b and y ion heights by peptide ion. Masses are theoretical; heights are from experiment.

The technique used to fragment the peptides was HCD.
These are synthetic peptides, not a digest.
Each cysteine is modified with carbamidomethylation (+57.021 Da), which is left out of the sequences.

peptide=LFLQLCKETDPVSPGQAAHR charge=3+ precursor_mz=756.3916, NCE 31
-----
> 175.119 = 0.20 y1
> 261.160 = 0.36 b2
> 320.170 = 0.04 y6(2+)
> 368.696 = 0.55 y7(2+)
> 374.244 = 0.08 b3
> 383.215 = 0.07 y3
> 412.212 = 0.30 y8(2+)
> 454.252 = 0.16 y4
> 502.302 = 0.10 b4
> 510.273 = 0.16 y10(2+)
> 567.786 = 0.02 y11(2+)
> 582.311 = 0.08 y5
> 615.386 = 0.06 b5
> 624.818 = 0.08 b10(2+)
> 639.332 = 0.26 y6
> 736.385 = 1.00 y7
> 746.879 = 0.09 y14(2+)
> 775.417 = 0.05 b6
> 823.417 = 0.90 y8
> 826.894 = 0.08 y15(2+)
> 883.436 = 0.08 y16(2+)
> 922.485 = 0.11 y9
> 1004.007 = 0.11 y18(2+)
> 1019.538 = 0.31 y10
> 1032.555 = 0.05 b8
> 1133.602 = 0.03 b9
> 1134.565 = 0.05 y11
> 1235.613 = 0.04 y12
> 1248.629 = 0.33 b10
-----

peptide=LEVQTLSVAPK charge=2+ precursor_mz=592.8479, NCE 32
-----
> 147.113 = 0.27 y1
> 243.134 = 1.00 b2
> 244.166 = 0.33 y2
> 315.203 = 0.25 y3
> 342.202 = 0.09 b3
> 414.271 = 0.04 y4
> 422.250 = 0.03 y8(2+)
> 470.261 = 0.03 b4
> 471.785 = 0.02 y9(2+)
> 501.303 = 0.18 y5
> 571.309 = 0.05 b5
> 614.387 = 0.16 y6
> 715.435 = 0.58 y7
> 843.493 = 0.35 y8
> 942.562 = 0.42 y9
> 1071.604 = 0.10 y10
-----

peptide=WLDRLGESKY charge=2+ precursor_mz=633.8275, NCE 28
-----
> 182.081 = 0.23 y1
> 300.171 = 0.17 b2
> 310.176 = 0.27 y2
> 397.208 = 0.39 y3
> 415.198 = 0.07 b3
> 479.243 = 0.04 b8(2+)
> 540.788 = 0.07 y9(2+)
> 543.291 = 0.83 b9(2+)
> 571.299 = 0.13 b4
> 583.272 = 0.07 y5
> 684.383 = 0.14 b5
> 696.356 = 0.05 y6
> 741.404 = 0.10 b6
> 852.457 = 0.11 y7
> 870.447 = 1.00 b7
> 957.479 = 0.79 b8
> 967.484 = 0.45 y8
> 1080.568 = 0.17 y9
> 1085.574 = 0.21 b9
-----

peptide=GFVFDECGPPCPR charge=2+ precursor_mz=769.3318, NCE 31
-----
> 175.119 = 0.32 y1
> 205.097 = 0.63 b2
> 272.172 = 0.32 y2
> 304.166 = 0.31 b3
> 432.202 = 0.10 y3
> 529.255 = 0.18 y4
> 626.308 = 0.75 y5
> 683.329 = 0.78 y6
> 843.360 = 0.54 y7
> 972.403 = 0.50 y8
> 1087.430 = 0.82 y9
> 1234.498 = 1.00 y10
> 1333.566 = 0.25 y11
-----

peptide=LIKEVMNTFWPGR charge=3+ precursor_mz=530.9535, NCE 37
-----
> 165.100 = 0.08 y3(2+)
> 175.119 = 0.27 y1
> 227.175 = 0.09 b2
> 232.140 = 0.08 y2
> 258.140 = 0.05 y4(2+)
> 329.193 = 1.00 y3
> 355.270 = 0.01 b3
> 484.313 = 0.08 b4
> 515.273 = 0.92 y4
> 583.381 = 0.09 b5
> 662.341 = 0.35 y5
> 682.843 = 0.02 y11(2+)
> 714.422 = 0.07 b6
> 763.389 = 0.11 y6
> 828.465 = 0.03 b7
> 877.432 = 0.06 y7
> 929.512 = 0.03 b8
> 1008.472 = 0.01 y8
> 1107.540 = 0.02 y9
> 1236.583 = 0.01 y10
-----

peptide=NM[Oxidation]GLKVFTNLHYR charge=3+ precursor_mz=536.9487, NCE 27
-----
> 175.119 = 0.11 y1
> 238.124 = 0.11 y3(2+)
> 262.086 = 0.32 b2
> 294.666 = 0.07 y4(2+)
> 319.107 = 0.06 b3
> 330.181 = 0.01 b6(2+)
> 338.182 = 0.18 y2
> 351.688 = 0.08 y5(2+)
> 402.212 = 0.11 y6(2+)
> 403.715 = 0.02 b7(2+)
> 432.191 = 0.06 b4
> 454.239 = 0.04 b8(2+)
> 475.241 = 0.52 y3
> 475.746 = 0.14 y7(2+)
> 511.260 = 0.10 b9(2+)
> 525.280 = 0.35 y8(2+)
> 560.286 = 0.02 b5
> 567.802 = 0.03 b10(2+)
> 588.325 = 0.18 y4
> 589.327 = 0.23 y9(2+)
> 636.332 = 0.05 b11(2+)
> 645.870 = 0.08 y10(2+)
> 659.354 = 0.06 b6
> 674.380 = 1.00 y11(2+)
> 702.368 = 0.25 y5
> 747.898 = 0.12 y12(2+)
> 803.416 = 0.18 y6
> 806.423 = 0.04 b7
> 907.471 = 0.04 b8
> 950.484 = 0.13 y7
> 1021.514 = 0.05 b9
> 1049.553 = 0.08 y8
> 1134.598 = 0.03 b10
-----